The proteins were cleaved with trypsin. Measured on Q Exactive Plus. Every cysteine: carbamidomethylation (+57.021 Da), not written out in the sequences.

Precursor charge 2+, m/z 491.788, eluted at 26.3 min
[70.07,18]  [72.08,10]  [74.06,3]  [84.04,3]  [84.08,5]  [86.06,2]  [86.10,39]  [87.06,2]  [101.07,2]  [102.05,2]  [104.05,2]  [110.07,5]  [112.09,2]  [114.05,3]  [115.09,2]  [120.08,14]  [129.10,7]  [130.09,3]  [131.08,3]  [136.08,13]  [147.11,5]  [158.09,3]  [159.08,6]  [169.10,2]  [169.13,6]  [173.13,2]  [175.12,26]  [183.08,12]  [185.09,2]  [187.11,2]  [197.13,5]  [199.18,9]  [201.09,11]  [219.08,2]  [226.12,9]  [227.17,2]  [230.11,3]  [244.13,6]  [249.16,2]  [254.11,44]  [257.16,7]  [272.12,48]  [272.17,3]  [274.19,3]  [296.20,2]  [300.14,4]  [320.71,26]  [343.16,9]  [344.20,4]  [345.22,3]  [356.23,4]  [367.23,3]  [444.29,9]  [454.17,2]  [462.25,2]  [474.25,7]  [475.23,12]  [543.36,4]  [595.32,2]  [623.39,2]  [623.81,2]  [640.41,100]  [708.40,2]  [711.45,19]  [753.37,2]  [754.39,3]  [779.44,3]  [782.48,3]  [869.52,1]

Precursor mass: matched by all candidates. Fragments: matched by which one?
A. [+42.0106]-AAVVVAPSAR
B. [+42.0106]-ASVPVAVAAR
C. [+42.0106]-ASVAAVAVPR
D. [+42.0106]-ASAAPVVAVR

Candidate D: [+42.0106]-ASAAPVVAVR. The counts of b and y ions that match are 4 for A, 5 for B, 6 for C and 15 for D.

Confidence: 99%
Labelled peaks:
640.41 y6
272.12 b3
254.11 b3-H2O
175.12 y1
320.71 y6^2
711.45 y7
70.07 immonium P
183.08 b2-H2O
201.09 b2
72.08 immonium V
343.16 b4
444.29 y4
257.16 y2-NH3
159.08 internal SA
244.13 a3
169.13 internal PV-CO
197.13 internal PV
543.36 y5
356.23 y7^2
367.23 internal APVV
274.19 y2
782.48 y8
158.09 y1-NH3
114.05 b1
131.08 internal SA-CO
345.22 y3
230.11 internal SAA
296.20 internal PVV
112.09 immonium R-NH3
86.06 a1
623.39 y6-NH3
169.10 internal AP
869.52 y9